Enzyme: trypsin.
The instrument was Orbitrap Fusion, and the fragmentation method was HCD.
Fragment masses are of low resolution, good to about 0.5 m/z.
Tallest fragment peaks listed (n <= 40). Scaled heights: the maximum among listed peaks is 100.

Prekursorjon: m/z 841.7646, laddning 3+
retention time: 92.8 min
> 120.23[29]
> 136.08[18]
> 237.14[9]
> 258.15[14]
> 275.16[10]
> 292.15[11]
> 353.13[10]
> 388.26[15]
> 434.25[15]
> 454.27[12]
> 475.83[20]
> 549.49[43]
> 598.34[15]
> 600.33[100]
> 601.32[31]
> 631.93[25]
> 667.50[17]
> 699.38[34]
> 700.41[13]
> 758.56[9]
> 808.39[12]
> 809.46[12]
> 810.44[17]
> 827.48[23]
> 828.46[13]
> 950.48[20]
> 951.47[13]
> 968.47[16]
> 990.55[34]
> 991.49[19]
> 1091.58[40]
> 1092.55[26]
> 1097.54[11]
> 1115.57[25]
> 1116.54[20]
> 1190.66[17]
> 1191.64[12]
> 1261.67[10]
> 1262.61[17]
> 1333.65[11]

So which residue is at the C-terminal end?
Lysine (K)

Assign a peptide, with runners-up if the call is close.
QGPSVEPTATFFAVTYQVPDIQK
Chance of being right: 0.99
Close rivals: n/a

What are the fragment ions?
immonium F = 120.23, immonium Y = 136.08, y2-NH3 = 258.15, y2 = 275.16, b4-NH3 = 353.13, y3 = 388.26, b9^2 = 434.25, b11-H2O^2 = 549.49, b6 = 598.34, y5 = 600.33, y5 13C = 601.32, b13^2 = 667.50, y6 = 699.38, y6 13C = 700.41, b15-H2O^2 = 758.56, y7-NH3 = 810.44, y7 = 827.48, y7 13C = 828.46, b10-H2O = 950.48, b10 = 968.47, y8 = 990.55, y8 13C = 991.49, y9 = 1091.58, y9 13C = 1092.55, b11-H2O = 1097.54, b11 = 1115.57, b11 13C = 1116.54, y10 = 1190.66, y10 13C = 1191.64, y11 = 1261.67, b12 = 1262.61, b13 = 1333.65

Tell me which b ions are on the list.
b6, b9, b10, b11, b12 and b13.